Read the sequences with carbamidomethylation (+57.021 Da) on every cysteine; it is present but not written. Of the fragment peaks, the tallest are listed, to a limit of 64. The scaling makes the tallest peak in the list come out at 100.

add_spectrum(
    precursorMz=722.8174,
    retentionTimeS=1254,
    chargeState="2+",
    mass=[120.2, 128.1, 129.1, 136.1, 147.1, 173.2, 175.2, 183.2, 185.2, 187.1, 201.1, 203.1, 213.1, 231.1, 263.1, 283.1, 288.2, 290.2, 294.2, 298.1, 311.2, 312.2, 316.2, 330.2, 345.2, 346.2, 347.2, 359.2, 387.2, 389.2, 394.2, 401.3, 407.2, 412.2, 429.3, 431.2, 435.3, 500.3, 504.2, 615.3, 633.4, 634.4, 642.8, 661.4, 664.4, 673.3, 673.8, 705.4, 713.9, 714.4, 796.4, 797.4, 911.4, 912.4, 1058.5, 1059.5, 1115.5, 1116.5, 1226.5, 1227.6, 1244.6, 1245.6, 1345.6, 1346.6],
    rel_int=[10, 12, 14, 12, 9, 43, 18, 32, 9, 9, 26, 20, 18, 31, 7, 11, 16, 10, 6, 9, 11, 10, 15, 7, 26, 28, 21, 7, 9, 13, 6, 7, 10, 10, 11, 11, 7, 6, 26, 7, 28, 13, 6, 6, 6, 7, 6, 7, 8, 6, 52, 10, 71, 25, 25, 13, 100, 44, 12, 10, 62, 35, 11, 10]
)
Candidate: VTEGFDYEDVDR (almost certain, 99%)
Chemical formula: C62H89N15O25; Share of listed intensity explained: 67%; Bonds covered: 11 of 11; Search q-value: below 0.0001; Source protein: Uncharacterized protein (Nmar_0187, A9A1W2); Location: 63-74; Species: Nitrosopumilus maritimus
What each peak is:
1115.5: y9
911.4: y7
1244.6: y10
796.4: y6
1116.5: y9 isotope
173.2: a2
1245.6: y10 isotope
183.2: b2-H2O
633.4: y5
201.1: b2
504.2: y4
1058.5: y8
912.4: y7 isotope
175.2: y1
1059.5: y8 isotope
634.4: y5 isotope
389.2: y3
1226.5: y10-H2O
136.1: imm(Y)
1345.6: y11
1346.6: y11 isotope
290.2: y2
1227.6: y10-H2O isotope
797.4: y6 isotope
120.2: imm(F)
387.2: b4
713.9: precursor-H2O²⁺
330.2: b3
673.3: y11²⁺
359.2: a4
615.3: y5-H2O
664.4: y11-H2O²⁺

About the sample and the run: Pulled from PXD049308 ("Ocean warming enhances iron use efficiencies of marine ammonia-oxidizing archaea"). Derived from Nitrosopumilus maritimus SCM1. enzyme=trypsin. Measurements were performed with Orbitrap Fusion as the instrument. The fragment scans are low resolution (about ±0.5 m/z).